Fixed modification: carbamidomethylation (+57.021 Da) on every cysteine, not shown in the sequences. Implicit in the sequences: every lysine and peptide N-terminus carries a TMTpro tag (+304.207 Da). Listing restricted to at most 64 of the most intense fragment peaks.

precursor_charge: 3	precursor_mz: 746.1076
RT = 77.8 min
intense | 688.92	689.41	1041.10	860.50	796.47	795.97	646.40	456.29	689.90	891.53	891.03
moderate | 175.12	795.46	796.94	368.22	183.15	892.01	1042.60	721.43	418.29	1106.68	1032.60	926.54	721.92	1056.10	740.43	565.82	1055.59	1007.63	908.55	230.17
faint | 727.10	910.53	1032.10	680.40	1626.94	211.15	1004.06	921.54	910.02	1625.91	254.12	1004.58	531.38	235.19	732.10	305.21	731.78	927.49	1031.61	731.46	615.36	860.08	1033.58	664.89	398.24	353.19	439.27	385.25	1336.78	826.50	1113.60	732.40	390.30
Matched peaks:
- 688.92: y12(2+)
- 860.50: b5
- 796.47: y14(2+) M+1
- 795.97: y14(2+)
- 646.40: b3
- 456.29: y4
- 891.53: y8-NH3
- 891.03: b13(2+)
- 175.12: y1
- 795.46: y7
- 368.22: y3-NH3
- 721.43: b10(2+)
- 418.29: b1
- 1106.68: y10
- 926.54: b14(2+)
- 740.43: p-NH3(3+)
- 565.82: b7(2+)
- 1007.63: y9
- 908.55: y8
- 910.53: y16(2+) M+1
- 680.40: y6-H2O
- 910.02: y16(2+)
- 531.38: b2
- 305.21: cleaved tag
- 1031.61: b16(2+)
- 615.36: b8(2+)
- 664.89: b9(2+)
- 398.24: y7(2+)
- 439.27: y4-NH3
- 385.25: y3
- 826.50: b12(2+)
- 1113.60: b7-NH3
- 390.30: a1
Shortlist:
1. LLDVDNRVVLPIEAPIR, probability 0.99
Calculated monoisotopic mass: 2235.3275 Da
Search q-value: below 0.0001
Protein's organism: Homo sapiens
Residues whose order the peaks leave open: V4-D5, N6-R7, P11-I12, P15-I16

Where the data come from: Species listed for the study: Homo sapiens and Bos taurus. Experimental condition: strain: Expi293; material: cell line tryptic peptides; treatment: Tris quench. Protease: trypsin. The fragmentation method was HCD, and the measurements were made on Orbitrap Ascend.